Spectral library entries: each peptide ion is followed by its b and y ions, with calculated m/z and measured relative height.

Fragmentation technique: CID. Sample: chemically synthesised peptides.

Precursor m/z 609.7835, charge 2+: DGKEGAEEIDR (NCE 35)
[173.056,1] = b2
[175.119,3] = y1
[244.111,1] = b5²⁺
[290.146,4] = y2
[301.151,5] = b3
[331.161,1] = y5²⁺
[344.151,1] = b7²⁺
[395.190,2] = y7²⁺
[403.230,9] = y3
[430.193,23] = b4
[459.712,1] = y8²⁺
[465.214,1] = b9²⁺
[487.215,4] = b5
[523.759,22] = y9²⁺
[532.273,13] = y4
[552.270,100] = y10²⁺
[558.252,6] = b6
[661.315,15] = y5
[687.294,4] = b7
[732.352,11] = y6
[789.374,70] = y7
[816.337,4] = b8
[918.416,55] = y8
[929.421,5] = b9
[1044.448,13] = b10
[1046.511,1] = y9
[1103.533,1] = y10

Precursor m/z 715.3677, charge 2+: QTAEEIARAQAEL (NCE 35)
[230.114,2] = b2
[261.145,3] = y2
[301.151,2] = b3
[332.182,9] = y3
[344.193,1] = y6²⁺
[430.193,2] = b4
[436.253,1] = y8²⁺
[450.233,1] = b8²⁺
[460.240,6] = y4
[531.277,10] = y5
[549.781,10] = b10²⁺
[559.236,5] = b5
[565.296,1] = y10²⁺
[585.299,18] = b11²⁺
[600.815,2] = y11²⁺
[649.820,100] = b12²⁺
[651.338,2] = y12²⁺
[672.320,8] = b6
[687.378,25] = y6
[743.357,6] = b7
[758.416,27] = y7
[871.500,12] = y8
[899.458,19] = b8
[970.495,19] = b9
[1000.542,9] = y9
[1098.554,33] = b10
[1129.585,5] = y10
[1169.591,16] = b11
[1200.622,8] = y11
[1298.634,1] = b12
[1301.670,1] = y12

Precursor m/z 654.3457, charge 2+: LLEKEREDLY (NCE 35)
[227.175,19] = b2
[295.165,10] = y2
[348.172,1] = y5²⁺
[356.218,6] = b3
[385.232,3] = b6²⁺
[410.192,1] = y3
[449.753,4] = b7²⁺
[476.740,13] = y7²⁺
[484.313,4] = b4
[507.267,100] = b8²⁺
[539.235,2] = y4
[541.262,37] = y8²⁺
[563.809,76] = b9²⁺
[597.804,33] = y9²⁺
[613.356,9] = b5
[695.336,17] = y5
[769.457,10] = b6
[824.378,32] = y6
[898.499,7] = b7
[952.473,30] = y7
[1013.526,25] = b8
[1081.516,37] = y8
[1126.610,6] = b9
[1194.600,1] = y9

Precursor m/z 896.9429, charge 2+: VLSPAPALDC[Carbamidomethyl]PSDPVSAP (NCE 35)
[274.140,3] = y3
[300.192,4] = b3
[397.245,6] = b4
[468.282,74] = b5
[470.261,22] = y5
[565.334,6] = b6
[585.288,7] = y6
[636.372,44] = b7
[672.320,1] = y7
[749.456,79] = b8
[769.373,65] = y8
[864.483,91] = b9
[929.403,52] = y9
[1024.513,100] = b10
[1044.430,46] = y10
[1121.566,12] = b11
[1157.514,23] = y11
[1208.598,13] = b12
[1323.625,86] = b13
[1325.604,77] = y13
[1420.678,3] = b14
[1493.694,8] = y15
[1519.746,47] = b15
[1580.726,1] = y16
[1606.778,35] = b16
[1677.815,33] = b17

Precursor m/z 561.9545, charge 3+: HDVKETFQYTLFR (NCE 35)
[175.119,4] = y1
[218.139,1] = y3²⁺
[240.632,2] = b4²⁺
[253.093,19] = b2
[305.153,7] = b5²⁺
[322.187,12] = y2
[350.195,2] = y5²⁺
[352.162,10] = b3
[355.677,9] = b6²⁺
[414.224,3] = y6²⁺
[429.211,8] = b7²⁺
[435.271,20] = y3
[480.257,7] = b4
[493.241,17] = b8²⁺
[536.319,64] = y4
[538.282,9] = y8²⁺
[574.772,5] = b9²⁺
[602.803,3] = y9²⁺
[609.299,6] = b5
[625.296,4] = b10²⁺
[666.851,8] = y10²⁺
[681.838,6] = b11²⁺
[699.382,100] = y5
[710.347,7] = b6
[716.385,46] = y11²⁺
[755.372,4] = b12²⁺
[773.899,64] = y12²⁺
[827.441,41] = y6
[857.415,7] = b7
[974.509,9] = y7
[985.474,3] = b8
[1075.557,5] = y8
[1148.537,1] = b9
[1204.600,3] = y9
[1332.695,1] = y10
[1362.669,1] = b11

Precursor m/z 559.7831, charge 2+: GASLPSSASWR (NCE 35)
[175.119,1] = y1
[216.098,5] = b3
[329.182,13] = b4
[347.169,1] = y6²⁺
[361.198,1] = y2
[395.696,20] = y7²⁺
[426.235,2] = b5
[448.230,3] = y3
[452.238,1] = y8²⁺
[495.754,6] = y9²⁺
[513.267,3] = b6
[519.267,4] = y4
[531.272,2] = y10²⁺
[600.299,2] = b7
[606.299,5] = y5
[671.336,3] = b8
[693.331,4] = y6
[758.368,1] = b9
[790.384,100] = y7
[903.468,1] = y8
[944.447,1] = b10
[990.500,1] = y9

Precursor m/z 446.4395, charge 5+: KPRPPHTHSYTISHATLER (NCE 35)
[128.090,1] = b3³⁺
[175.119,6] = y1
[209.126,3] = y3²⁺
[226.155,1] = b2
[259.650,3] = y4²⁺
[295.169,13] = y5²⁺
[304.162,8] = y2
[343.189,4] = y9³⁺
[346.858,9] = b9³⁺
[357.214,1] = b6²⁺
[363.698,9] = y6²⁺
[382.256,2] = b3
[397.544,7] = y10³⁺
[401.212,16] = b10³⁺
[407.214,31] = y7²⁺
[417.246,32] = y3
[426.554,22] = y11³⁺
[434.895,11] = b11³⁺
[463.756,17] = y8²⁺
[472.241,6] = y12³⁺
[472.590,6] = b12³⁺
[476.267,59] = b8²⁺
[479.309,1] = b4
[505.923,28] = y13³⁺
[514.280,100] = y9²⁺
[518.293,74] = y4
[519.783,33] = b9²⁺
[547.287,11] = b14³⁺
[551.609,3] = y14³⁺
[570.966,7] = b15³⁺
[576.362,1] = b5
[583.960,1] = y15³⁺
[589.330,36] = y5
[595.812,32] = y10²⁺
[639.328,27] = y11²⁺
[642.343,7] = b17³⁺
[651.839,2] = b11²⁺
[668.345,2] = y17³⁺
[685.357,1] = b18³⁺
[700.696,1] = y18³⁺
[707.857,6] = y12²⁺
[708.381,6] = b12²⁺
[713.421,1] = b6
[726.389,4] = y6
[751.897,4] = b13²⁺
[813.421,6] = y7
[814.468,3] = b7
[820.426,1] = b14²⁺
[1027.532,1] = b18²⁺
[1027.553,1] = y9

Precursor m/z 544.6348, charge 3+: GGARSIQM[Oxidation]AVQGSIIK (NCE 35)
[186.087,1] = b3
[187.144,1] = y3²⁺
[215.114,1] = b5²⁺
[259.171,1] = y5²⁺
[260.197,3] = y2
[323.200,4] = y6²⁺
[335.685,4] = b7²⁺
[342.188,2] = b4
[372.734,7] = y7²⁺
[373.281,7] = y3
[408.253,2] = y8²⁺
[409.203,21] = b8²⁺
[429.220,2] = b5
[444.721,73] = b9²⁺
[460.313,4] = y4
[481.771,15] = y9²⁺
[494.256,100] = b10²⁺
[517.334,35] = y5
[558.285,8] = b11²⁺
[586.796,4] = b12²⁺
[602.342,1] = y11²⁺
[630.312,4] = b13²⁺
[645.393,100] = y6
[670.363,9] = b7
[686.854,5] = b14²⁺
[723.909,2] = y13²⁺
[743.396,18] = b15²⁺
[744.461,27] = y7
[759.427,2] = y14²⁺
[815.499,14] = y8
[817.398,4] = b8
[888.436,12] = b9
[962.534,6] = y9
[987.504,4] = b10
[1090.593,1] = y10
[1115.563,1] = b11